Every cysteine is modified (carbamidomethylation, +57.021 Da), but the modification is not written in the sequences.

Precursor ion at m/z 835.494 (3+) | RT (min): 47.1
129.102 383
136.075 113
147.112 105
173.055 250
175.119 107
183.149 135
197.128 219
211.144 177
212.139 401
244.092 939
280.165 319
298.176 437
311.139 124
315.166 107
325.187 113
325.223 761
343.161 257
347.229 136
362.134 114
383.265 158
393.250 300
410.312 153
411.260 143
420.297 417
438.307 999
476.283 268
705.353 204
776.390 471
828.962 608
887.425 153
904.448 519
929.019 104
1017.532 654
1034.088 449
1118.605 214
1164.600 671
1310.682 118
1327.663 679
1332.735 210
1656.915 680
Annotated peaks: y1 +K = 147.112 | y3 +TV = 347.229 | y10 = 1118.605 | y12 +TI = 1332.735 | y16 = 1656.915 | y16++ = 828.962 | y18++ +SI = 929.019 | y20++ +PI = 1034.088 | b2 +(+26)-IG = 197.128 | b3 +K = 325.223 | b4 +L = 438.307 | y1-H2O = 129.102 | b4-H2O = 420.297 | b4-NH3++ = 211.144 | a4 = 410.312 | int PIS-H2O = 280.165 | int PIS = 298.176 | int PAGV = 325.187 | int LPIS = 411.260
Putative peptide: (+26)-IGKLPISIPAGVTISQKDDVVTVK - possible, 40%
Measured neutral mass: 2503.460 Da

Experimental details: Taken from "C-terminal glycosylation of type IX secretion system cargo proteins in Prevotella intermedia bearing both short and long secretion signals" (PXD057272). This one is from Prevotella intermedia ATCC 25611 = DSM 20706. Sample conditions: strain: ATCC 25611; medium: brain-heart infusion and tryptic soy broth with hemin, vitamin K and cysteine; time: 24 h growth. Enzyme: trypsin. The data come from Orbitrap Fusion Lumos.